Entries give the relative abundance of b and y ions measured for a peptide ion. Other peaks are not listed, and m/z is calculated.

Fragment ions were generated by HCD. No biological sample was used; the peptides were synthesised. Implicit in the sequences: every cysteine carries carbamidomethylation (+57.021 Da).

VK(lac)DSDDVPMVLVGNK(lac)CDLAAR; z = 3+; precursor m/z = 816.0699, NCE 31
175.119 49 y1
246.156 36 y2
317.193 37 y3
415.219 16 b3
416.190 30 b7++
430.277 17 y4
464.717 44 b8++
530.237 25 b9++
545.304 14 y5
579.771 11 b10++
617.278 12 b5
705.335 7 y6
714.358 19 b13++
732.305 31 b6
771.379 32 b14++
831.373 100 b7
871.438 2 b15++
972.979 2 y17++
1059.466 48 b9
1076.515 12 y9
1158.535 16 b10
1174.067 9 y20++
1370.687 15 b12

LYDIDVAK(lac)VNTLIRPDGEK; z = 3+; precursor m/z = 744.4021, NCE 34
147.113 15 y1
276.155 2 y2
277.155 40 b2
333.177 27 y3
392.182 80 b3
448.204 1 y4
505.266 2 b4
514.790 2 y9++
545.257 19 y5
571.812 6 y10++
620.293 5 b5
621.346 10 y11++
701.358 34 y6
721.404 18 y12++
756.923 38 y13++
806.457 15 y14++
814.442 24 y7
863.970 30 y15++
920.512 17 y16++
927.526 19 y8
978.026 22 y17++
978.525 28 b17++
1028.573 23 y9
1059.557 5 y18++
1142.616 100 y10
1241.685 82 y11
1441.801 30 y12
1512.838 32 y13
1611.906 4 y14
1726.933 4 y15

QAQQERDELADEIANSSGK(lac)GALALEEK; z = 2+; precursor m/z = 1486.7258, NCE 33
276.155 56 y2
405.198 41 y3
518.282 100 y4
589.319 98 y5
702.403 74 y6
830.462 52 y8
856.391 31 b7
856.398 31 b15++
1098.517 48 b9
1169.555 53 b10
1261.663 49 y12
1284.582 81 b11
1413.624 32 b12
1413.673 32 b26++

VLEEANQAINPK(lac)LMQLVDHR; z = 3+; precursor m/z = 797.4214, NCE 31
175.119 69 y1
213.160 99 b2
312.178 100 y2
342.202 28 b3
427.205 75 y3
449.732 4 y7++
471.245 3 b4
526.273 10 y4
606.332 5 y9++
639.357 38 y5
654.858 18 y10++
690.362 4 b12++
711.880 23 y11++
767.416 1 y6
768.422 28 y12++
803.940 9 y13++
855.421 4 b8
898.456 21 y7
968.505 2 b9
1011.540 17 y8
1025.031 14 y17++
1089.552 100 y18++
1211.656 3 y9
1308.709 45 y10
1379.717 3 b12
1422.752 4 y11
1535.836 17 y12
1606.873 3 y13

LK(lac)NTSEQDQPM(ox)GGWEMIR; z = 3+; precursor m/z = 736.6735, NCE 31
175.119 72 y1
288.203 28 y2
308.669 2 b5++
314.207 62 b2
367.686 3 y5++
419.243 36 y3
424.708 3 y7++
428.250 51 b3
437.219 7 b7++
494.733 6 b8++
529.298 25 b4
546.752 80 y9++
548.286 52 y4
558.762 2 b9++
607.288 7 b10++
616.330 20 b5
668.295 14 y11++
734.365 23 y5
737.828 38 b13++
745.373 21 b6
791.387 21 y6
840.361 3 y14++
848.408 100 y7
873.431 15 b7
895.388 3 b15++
988.458 11 b8
995.444 43 y8
1017.451 3 b17++
1092.496 94 y9
1116.517 3 b9
1220.555 5 y10
1335.582 3 y11
1463.641 1 y12

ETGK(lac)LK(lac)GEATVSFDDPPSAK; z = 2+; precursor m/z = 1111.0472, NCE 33
147.113 3 y1
305.182 3 y3
402.235 9 y4
488.235 6 b4
499.287 100 y5
614.314 4 y6
801.435 4 b6
876.410 2 y8
963.442 11 y9
1062.510 4 y10
1163.558 4 y11
1234.595 5 y12
1420.659 16 y14
1620.775 5 y15

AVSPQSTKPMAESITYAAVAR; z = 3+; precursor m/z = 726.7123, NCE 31
171.113 56 b2
175.119 41 y1
246.156 9 y2
258.145 20 b3
325.685 2 y6++
345.224 12 y3
355.198 2 b4
376.208 6 y7++
416.262 25 y4
483.256 1 b5
487.299 53 y5
540.788 1 y10++
570.288 2 b6
576.306 3 y11++
614.306 3 b12++
650.362 59 y6
657.822 1 b13++
671.336 2 b7
690.353 6 y13++
714.364 1 b14++
751.410 100 y7
754.401 5 y14++
764.887 1 b15++
799.431 1 b8
804.924 4 y15++
848.440 8 y16++
864.494 12 y8
912.470 3 y17++
917.456 4 b18++
951.526 23 y9
960.996 20 y18++
1004.512 17 y19++
1080.568 9 y10
1098.561 1 b11
1151.605 9 y11
1282.646 1 y12
1314.636 5 b13
1379.699 30 y13
1427.720 1 b14
1507.794 1 y14
1608.841 2 y15

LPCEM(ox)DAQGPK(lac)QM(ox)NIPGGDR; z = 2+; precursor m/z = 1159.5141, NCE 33
175.119 19 y1
501.242 100 y5
614.326 9 y6
875.404 9 y8
1357.653 16 y12

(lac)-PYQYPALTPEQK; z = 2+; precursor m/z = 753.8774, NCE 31
147.113 3 y1
170.081 100 b1
275.171 12 y2
333.145 47 b2
404.214 2 y3
442.248 8 y8++
461.203 33 b3
501.267 77 y4
523.779 2 y9++
602.314 17 y5
624.266 13 b4
669.340 1 y11++
715.398 5 y6
721.319 1 b5
786.436 4 y7
792.356 1 b6
883.488 86 y8
1046.552 16 y9
1174.610 2 y10
1337.674 2 y11

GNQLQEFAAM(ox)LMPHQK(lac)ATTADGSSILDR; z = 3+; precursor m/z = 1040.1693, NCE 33
172.072 26 b2
175.119 97 y1
290.146 14 y2
300.130 100 b3
403.230 12 y3
413.214 26 b4
603.346 10 y5
603.802 7 y12++
670.315 11 b6
747.400 74 y7
836.418 27 y15++
862.427 10 y8
884.945 89 y16++
933.464 35 y9
959.458 11 b9
1034.511 20 y10
1080.525 20 y19++
1116.043 22 y20++
1135.559 22 y11
1151.562 38 y21++
1206.596 41 y12
1225.096 24 y22++
1289.617 10 y23++
1353.647 22 y24++
1406.712 43 y13
1534.771 24 y14
1768.882 54 y16

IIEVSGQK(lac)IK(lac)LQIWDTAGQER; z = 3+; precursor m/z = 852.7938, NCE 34
175.119 87 y1
227.175 24 b2
356.218 15 b3
489.242 20 y4
560.279 13 y5
661.326 41 y6
776.353 46 y7
927.515 23 b8
962.433 100 y8
1034.570 96 b17++
1075.517 40 y9
1316.659 33 y11

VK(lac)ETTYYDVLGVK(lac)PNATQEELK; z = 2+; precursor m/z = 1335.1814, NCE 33
147.113 2 y1
260.197 6 y2
300.192 35 b2
429.234 28 b3
518.282 9 y4
530.282 7 b4
631.330 3 b5
646.341 12 y5
747.388 14 y6
794.393 6 b6
818.425 8 y7
932.468 5 y8
1012.515 13 b17++
1029.521 100 y9
1072.483 7 b8
1229.637 56 y10
1328.706 8 y11
1385.727 42 y12
1498.811 15 y13
1597.880 6 y14
1712.906 4 y15

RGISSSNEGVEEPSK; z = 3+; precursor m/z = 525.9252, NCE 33
147.113 22 y1
234.145 9 y2
327.214 9 b3
331.198 63 y3
414.246 10 b4
416.201 5 b8++
460.240 8 y4
501.278 15 b5
588.310 21 b6
589.283 36 y5
688.351 13 y6
702.353 30 b7
745.373 100 y7
831.396 6 b8
874.415 6 y8
888.417 21 b9